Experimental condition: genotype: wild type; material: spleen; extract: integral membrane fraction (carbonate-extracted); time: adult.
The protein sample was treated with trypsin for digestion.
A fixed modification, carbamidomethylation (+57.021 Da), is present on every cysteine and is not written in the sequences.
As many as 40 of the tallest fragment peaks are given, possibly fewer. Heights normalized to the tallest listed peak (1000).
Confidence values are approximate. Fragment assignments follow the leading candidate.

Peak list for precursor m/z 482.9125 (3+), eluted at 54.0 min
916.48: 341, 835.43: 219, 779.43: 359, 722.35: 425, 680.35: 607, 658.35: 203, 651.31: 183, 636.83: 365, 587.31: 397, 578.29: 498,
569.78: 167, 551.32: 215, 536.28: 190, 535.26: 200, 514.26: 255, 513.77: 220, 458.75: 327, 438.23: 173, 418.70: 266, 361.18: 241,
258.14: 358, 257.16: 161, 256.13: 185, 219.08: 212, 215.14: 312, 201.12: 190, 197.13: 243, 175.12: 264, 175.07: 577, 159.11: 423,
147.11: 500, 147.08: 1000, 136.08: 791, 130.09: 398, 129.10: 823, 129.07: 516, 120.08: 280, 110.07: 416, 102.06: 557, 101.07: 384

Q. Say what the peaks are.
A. 101.07 imm Q | 102.06 imm E | 110.07 imm H | 129.10 y1-18 | 130.09 y1-17 | 136.08 imm Y | 147.08 a2 | 147.11 y1 | 175.07 b2 | 256.13 b3-18 | 257.16 y2-18 | 258.14 y2-17 | 438.23 y3 | 458.75 y7^2 | 513.77 y8-18^2 | 514.26 y8-17^2 | 551.32 y4 | 578.29 y9-18^2 | 587.31 y9^2 | 636.83 y10^2 | 680.35 y5 | 779.43 y6 | 916.48 y7

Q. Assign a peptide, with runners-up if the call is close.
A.
  SSVEQHVELYQK	0.99

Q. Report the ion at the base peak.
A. The m/z 147.08 peak is a2, meaning the first 2 residues (SS), charge 1+, minus CO.